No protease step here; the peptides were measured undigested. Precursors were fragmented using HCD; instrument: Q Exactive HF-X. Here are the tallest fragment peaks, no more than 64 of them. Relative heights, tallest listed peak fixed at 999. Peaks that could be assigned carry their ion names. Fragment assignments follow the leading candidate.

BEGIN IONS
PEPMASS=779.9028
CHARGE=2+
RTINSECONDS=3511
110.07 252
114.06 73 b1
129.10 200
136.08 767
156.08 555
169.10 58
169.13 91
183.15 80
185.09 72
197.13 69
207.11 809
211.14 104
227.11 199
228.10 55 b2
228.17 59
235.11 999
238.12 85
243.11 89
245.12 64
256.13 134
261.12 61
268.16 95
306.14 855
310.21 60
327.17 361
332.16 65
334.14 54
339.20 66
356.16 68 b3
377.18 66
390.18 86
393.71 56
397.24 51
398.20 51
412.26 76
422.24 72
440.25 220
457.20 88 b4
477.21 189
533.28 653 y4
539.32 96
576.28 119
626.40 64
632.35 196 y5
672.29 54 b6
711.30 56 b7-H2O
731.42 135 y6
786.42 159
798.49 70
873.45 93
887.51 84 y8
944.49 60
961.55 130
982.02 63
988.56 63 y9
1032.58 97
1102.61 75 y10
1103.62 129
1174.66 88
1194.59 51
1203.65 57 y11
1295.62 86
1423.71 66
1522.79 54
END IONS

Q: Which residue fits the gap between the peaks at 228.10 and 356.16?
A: For a gap of 128.06, the match is glutamine (Q), with residue mass 128.06.

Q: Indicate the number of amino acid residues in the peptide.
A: 14 residues long.

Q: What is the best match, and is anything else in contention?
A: [Acetyl]-ANQTNTGVVVPRNF
Match confidence: 99%

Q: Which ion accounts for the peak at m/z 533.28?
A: mz=533.28; ion=y4; description=the last 4 residues (PRNF), charge 1+